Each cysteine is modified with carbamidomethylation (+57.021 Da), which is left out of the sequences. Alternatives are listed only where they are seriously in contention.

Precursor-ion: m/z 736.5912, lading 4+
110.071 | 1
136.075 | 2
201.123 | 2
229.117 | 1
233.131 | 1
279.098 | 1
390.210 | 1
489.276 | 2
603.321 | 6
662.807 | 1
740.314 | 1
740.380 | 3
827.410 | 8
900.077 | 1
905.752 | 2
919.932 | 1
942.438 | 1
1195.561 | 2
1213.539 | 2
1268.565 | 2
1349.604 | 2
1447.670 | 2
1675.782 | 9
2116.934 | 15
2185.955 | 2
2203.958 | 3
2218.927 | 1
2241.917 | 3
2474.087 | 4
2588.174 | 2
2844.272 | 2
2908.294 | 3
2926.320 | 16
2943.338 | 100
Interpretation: VEQIAAIAQELNELDYYDSHNVNTR, carrying a calcium ion in place of two protons (+37.947 Da) at an undetermined site, probability 0.90
Protein match: Alpha-actinin-4 (ACTN4, O43707); Position in protein: 470-494; Species: Homo sapiens; Precursor neutral mass: 2942.336 Da
Fragment ions:
390.210	y3+
489.276	y4+
603.321	y5+
740.380	y6+
827.410	y7+
942.438	y8+
1268.565	y10+
2218.927	y18+
740.314	y18+++
2474.087	y21+
905.752	y23+++
2844.272	y24+
229.117	b2+
1447.670	b13+
1675.782	b15+
2116.934	b18+
2203.958	b19+
1349.604	y23-NH3++
2185.955	b19-H2O+
201.123	a2+
2943.338	prec+
110.071	Imm-H
136.075	Imm-Y

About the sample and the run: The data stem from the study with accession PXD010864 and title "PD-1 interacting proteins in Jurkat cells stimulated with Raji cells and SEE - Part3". The biological source of the sample is Homo sapiens. Sample conditions: strain: Jurkat T cells with Raji B cells; material: cell lysate; extract: Strep-Tactin affinity purification of PD-1 complexes. Proteins were subjected to digestion with trypsin. Mass spectrometer used: Orbitrap Fusion Lumos. Multiply charged fragments may be listed at their singly charged m/z, since the data were charge-deconvoluted.